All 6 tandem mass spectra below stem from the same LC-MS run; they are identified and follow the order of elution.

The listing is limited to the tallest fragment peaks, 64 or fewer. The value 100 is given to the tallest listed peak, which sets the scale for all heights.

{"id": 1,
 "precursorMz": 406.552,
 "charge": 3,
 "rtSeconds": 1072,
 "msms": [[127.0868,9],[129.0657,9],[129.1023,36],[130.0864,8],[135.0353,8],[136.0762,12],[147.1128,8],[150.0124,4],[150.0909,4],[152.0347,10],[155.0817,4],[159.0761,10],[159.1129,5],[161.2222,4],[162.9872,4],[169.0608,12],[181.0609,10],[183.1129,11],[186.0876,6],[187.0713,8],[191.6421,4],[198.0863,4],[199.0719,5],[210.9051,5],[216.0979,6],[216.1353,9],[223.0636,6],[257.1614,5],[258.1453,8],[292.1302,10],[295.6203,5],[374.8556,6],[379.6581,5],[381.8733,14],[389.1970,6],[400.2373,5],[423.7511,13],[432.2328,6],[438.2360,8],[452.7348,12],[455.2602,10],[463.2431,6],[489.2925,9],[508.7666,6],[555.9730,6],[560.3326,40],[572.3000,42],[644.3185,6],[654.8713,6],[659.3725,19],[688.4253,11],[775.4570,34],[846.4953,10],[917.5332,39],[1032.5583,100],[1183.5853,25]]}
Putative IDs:
* GQDAASKAWRK (confidence 99%)
Intensity explained: 57%; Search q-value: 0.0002; Protein's organism: Homo sapiens; Neutral mass: 1216.634 Da
Assigned peaks: 129.10: y1-H2O | 130.09: y1-NH3 | 147.11: y1 | 159.08: AS internal | 169.06: b2-NH3 | 186.09: b2 | 187.07: DA internal | 216.14: SK internal | 423.75: y7++ | 489.29: y3 | 560.33: y4 | 572.30: y10-NH3++ | 688.43: y5 | 775.46: y6 | 846.50: y7 | 917.53: y8 | 1032.56: y9

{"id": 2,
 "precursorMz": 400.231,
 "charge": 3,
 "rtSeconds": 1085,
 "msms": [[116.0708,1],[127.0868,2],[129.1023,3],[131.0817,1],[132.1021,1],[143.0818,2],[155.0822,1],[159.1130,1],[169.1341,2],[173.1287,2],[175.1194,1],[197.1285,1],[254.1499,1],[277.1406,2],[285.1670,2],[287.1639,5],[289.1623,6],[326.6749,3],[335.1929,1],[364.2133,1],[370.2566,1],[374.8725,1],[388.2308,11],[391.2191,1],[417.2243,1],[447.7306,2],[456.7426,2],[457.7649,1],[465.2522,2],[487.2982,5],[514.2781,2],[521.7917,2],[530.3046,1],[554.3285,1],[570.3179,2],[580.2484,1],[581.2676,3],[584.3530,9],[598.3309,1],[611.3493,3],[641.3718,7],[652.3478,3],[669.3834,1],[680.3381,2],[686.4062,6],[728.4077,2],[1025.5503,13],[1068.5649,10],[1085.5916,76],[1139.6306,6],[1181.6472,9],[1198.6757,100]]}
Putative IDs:
* RQIDRQNRL (confidence 90%)
Intensity explained: 41%; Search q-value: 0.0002; Protein's organism: Homo sapiens; Neutral mass: 1197.671 Da
Assigned peaks: 132.10: y1 | 285.17: b2 | 335.19: b5++ | 370.26: a3 | 447.73: b7-NH3++ | 457.76: y7++ | 521.79: y8++ | 530.30: y4 | 652.35: b5-NH3 | 669.38: b5 | 686.41: y5 | 1025.55: y8-NH3 | 1198.68: precursor

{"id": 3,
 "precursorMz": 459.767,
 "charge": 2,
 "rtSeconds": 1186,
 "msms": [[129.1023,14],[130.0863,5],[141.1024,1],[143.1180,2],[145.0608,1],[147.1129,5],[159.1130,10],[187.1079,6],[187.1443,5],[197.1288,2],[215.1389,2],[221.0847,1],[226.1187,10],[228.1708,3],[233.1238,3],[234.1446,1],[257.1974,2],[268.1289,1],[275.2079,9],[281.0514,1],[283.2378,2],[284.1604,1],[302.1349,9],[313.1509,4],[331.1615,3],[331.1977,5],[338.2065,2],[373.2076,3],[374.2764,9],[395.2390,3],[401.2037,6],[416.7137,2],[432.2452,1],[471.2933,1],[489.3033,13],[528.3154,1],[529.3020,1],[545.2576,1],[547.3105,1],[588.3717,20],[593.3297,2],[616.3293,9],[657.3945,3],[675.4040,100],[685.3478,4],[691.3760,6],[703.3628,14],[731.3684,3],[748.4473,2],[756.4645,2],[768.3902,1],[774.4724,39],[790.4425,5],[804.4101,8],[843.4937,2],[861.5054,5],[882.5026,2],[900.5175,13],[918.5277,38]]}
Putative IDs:
* GSVSVDVKK (confidence 99%)
Intensity explained: 75%; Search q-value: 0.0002; Protein's organism: Homo sapiens; Neutral mass: 917.519 Da
Assigned peaks: 129.10: y1-H2O | 130.09: y1-NH3 | 145.06: b2 | 147.11: y1 | 159.11: SV-CO internal | 187.11: SV internal | 226.12: b3-H2O | 228.17: VK internal | 257.20: y2-H2O | 275.21: y2 | 302.13: SVD internal | 313.15: b4-H2O | 331.16: b4 | 338.21: y6++ | 373.21: SVSV internal | 374.28: y3 | 401.20: VSVD internal | 471.29: y4-H2O | 489.30: y4 | 545.26: b6 | 588.37: y5 | 657.39: y6-H2O | 675.40: y6 | 756.46: y7-H2O | 774.47: y7 | 843.49: y8-H2O | 861.51: y8 | 918.53: precursor

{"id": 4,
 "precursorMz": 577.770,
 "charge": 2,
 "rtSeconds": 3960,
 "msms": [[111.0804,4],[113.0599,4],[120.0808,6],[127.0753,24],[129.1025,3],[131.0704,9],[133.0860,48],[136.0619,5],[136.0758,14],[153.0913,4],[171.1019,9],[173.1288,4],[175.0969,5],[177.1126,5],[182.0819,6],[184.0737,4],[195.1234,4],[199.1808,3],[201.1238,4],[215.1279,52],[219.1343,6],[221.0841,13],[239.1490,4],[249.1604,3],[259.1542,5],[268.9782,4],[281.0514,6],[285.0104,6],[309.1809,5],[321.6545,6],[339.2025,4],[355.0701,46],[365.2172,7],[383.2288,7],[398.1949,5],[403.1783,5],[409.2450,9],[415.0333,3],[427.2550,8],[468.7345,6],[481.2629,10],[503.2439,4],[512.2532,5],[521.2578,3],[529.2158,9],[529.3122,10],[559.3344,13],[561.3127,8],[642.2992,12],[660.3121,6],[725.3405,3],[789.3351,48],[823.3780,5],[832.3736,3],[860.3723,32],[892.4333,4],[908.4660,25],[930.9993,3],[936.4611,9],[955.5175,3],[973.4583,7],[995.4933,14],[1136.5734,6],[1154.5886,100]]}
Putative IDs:
* HYNNIM[+15.9949]ALY (confidence 95%)
Intensity explained: 20%; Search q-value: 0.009; Protein's organism: Homo sapiens; Neutral mass: 1153.525 Da
Assigned peaks: 136.08: imm. Y | 182.08: y1 | 321.65: b5++ | 529.22: b4 | 642.30: b5 | 725.34: b6-CH4SO | 789.34: b6 | 832.37: a7 | 860.37: b7 | 973.46: b8

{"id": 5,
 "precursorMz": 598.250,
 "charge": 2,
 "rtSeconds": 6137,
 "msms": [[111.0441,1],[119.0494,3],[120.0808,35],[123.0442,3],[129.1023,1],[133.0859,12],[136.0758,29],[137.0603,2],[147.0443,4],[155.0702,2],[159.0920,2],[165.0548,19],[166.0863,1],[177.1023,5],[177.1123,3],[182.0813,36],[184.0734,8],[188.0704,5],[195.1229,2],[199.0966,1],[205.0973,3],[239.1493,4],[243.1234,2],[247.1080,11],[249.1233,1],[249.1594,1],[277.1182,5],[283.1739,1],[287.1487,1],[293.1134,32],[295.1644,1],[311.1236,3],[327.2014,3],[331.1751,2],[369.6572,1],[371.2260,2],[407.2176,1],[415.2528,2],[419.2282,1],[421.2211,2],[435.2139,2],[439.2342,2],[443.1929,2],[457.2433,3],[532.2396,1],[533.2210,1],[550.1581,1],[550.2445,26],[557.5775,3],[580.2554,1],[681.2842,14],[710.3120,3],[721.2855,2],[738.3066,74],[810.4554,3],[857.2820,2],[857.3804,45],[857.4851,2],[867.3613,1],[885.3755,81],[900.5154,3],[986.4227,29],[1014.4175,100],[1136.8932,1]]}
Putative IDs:
* RMFDMGFEY (confidence 99%)
Intensity explained: 81%; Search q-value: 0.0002; Protein's organism: Homo sapiens; Neutral mass: 1194.485 Da
Assigned peaks: 120.08: imm. F | 136.08: imm. Y | 177.10: GF-CO internal | 182.08: y1 | 205.10: GF internal | 249.12: FE-CO internal | 277.12: FE internal | 293.11: y2-H2O | 311.12: y2 | 369.66: b6++ | 435.21: b3 | 443.19: b7++ | 532.24: b4-H2O | 533.22: b4-NH3 | 550.24: b4 | 681.28: b5 | 710.31: a6 | 721.29: b6-NH3 | 738.31: b6 | 857.38: a7 | 867.36: b7-H2O | 885.38: b7 | 986.42: a8 | 1014.42: b8

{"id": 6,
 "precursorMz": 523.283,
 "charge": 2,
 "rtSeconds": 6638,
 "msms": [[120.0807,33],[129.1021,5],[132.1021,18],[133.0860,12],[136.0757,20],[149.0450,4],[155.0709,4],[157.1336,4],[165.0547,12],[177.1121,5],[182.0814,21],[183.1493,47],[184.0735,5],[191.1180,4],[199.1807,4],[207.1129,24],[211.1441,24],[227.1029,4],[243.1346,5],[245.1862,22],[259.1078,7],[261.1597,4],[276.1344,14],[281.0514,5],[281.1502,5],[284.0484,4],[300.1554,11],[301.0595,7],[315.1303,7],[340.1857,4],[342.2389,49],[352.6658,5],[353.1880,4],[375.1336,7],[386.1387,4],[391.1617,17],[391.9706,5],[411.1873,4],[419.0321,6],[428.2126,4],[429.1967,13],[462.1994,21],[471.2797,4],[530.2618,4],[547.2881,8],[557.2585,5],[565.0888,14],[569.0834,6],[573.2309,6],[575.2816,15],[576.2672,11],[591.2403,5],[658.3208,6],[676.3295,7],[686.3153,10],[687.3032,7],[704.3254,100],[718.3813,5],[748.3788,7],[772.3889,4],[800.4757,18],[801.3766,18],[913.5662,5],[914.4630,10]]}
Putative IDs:
* FQDALEPLL (confidence 99%)
Intensity explained: 63%; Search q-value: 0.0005; Protein's organism: Homo sapiens; Neutral mass: 1044.551 Da
Assigned peaks: 120.08: imm. F | 132.10: y1 | 183.15: PL-CO internal | 211.14: PL internal | 227.10: EP internal | 243.13: LE internal | 245.19: y2 | 259.11: b2-NH3 | 276.13: b2 | 300.16: DAL internal | 315.13: QDA internal | 340.19: LEP internal | 342.24: y3 | 391.16: b3 | 428.21: QDAL internal | 429.20: DALE internal | 462.20: b4 | 471.28: y4 | 547.29: a5 | 575.28: b5 | 676.33: a6 | 686.32: b6-H2O | 687.30: b6-NH3 | 704.33: b6 | 801.38: b7 | 914.46: b8

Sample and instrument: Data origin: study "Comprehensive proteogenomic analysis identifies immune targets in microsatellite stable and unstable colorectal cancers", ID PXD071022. This sample is of Homo sapiens origin. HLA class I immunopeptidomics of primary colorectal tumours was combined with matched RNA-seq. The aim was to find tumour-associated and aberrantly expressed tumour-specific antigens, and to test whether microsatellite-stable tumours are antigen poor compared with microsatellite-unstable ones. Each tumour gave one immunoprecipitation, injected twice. Conditions of this sample: material: primary tumor tissue (colon); clinical group: gastrointestinal stromal tumor; extract: HLA class I peptides (W6/32 immunoprecipitation). There was no protease digestion in this experiment. The peptides were measured on Orbitrap Ascend.